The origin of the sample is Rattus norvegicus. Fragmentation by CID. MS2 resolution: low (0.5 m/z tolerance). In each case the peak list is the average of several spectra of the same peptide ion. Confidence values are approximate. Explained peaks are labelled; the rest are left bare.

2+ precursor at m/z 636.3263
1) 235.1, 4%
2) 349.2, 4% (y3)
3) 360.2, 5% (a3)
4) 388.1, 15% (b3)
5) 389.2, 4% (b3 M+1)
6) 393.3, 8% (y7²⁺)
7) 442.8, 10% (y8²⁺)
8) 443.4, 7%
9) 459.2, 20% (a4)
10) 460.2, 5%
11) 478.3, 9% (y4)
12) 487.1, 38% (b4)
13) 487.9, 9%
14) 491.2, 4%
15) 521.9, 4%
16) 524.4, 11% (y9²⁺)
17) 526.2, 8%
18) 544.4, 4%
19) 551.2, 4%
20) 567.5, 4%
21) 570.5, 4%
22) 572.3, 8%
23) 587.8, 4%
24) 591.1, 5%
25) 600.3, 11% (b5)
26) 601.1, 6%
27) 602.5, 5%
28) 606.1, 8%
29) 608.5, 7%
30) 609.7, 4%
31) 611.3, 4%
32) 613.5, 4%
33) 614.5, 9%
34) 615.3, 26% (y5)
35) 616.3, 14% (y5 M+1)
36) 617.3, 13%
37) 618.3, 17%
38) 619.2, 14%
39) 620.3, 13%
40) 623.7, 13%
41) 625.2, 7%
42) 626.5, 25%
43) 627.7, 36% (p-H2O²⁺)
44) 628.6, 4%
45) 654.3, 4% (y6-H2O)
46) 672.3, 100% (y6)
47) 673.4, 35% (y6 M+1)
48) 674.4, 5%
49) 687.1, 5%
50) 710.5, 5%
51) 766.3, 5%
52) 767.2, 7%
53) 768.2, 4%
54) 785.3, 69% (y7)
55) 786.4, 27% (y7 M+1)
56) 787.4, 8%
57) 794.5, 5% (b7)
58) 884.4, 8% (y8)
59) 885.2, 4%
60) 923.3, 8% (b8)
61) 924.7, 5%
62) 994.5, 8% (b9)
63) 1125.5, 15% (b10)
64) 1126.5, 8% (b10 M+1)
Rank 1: Q[Gln->pyro-Glu]LYVLGHEAMK
Assignment confidence: almost certain, 99%
Theoretical neutral mass: 1270.6380 Da; Cleavages seen: 9 of 10; Organism: Rattus norvegicus; Stretches of unproven order: Q1-L2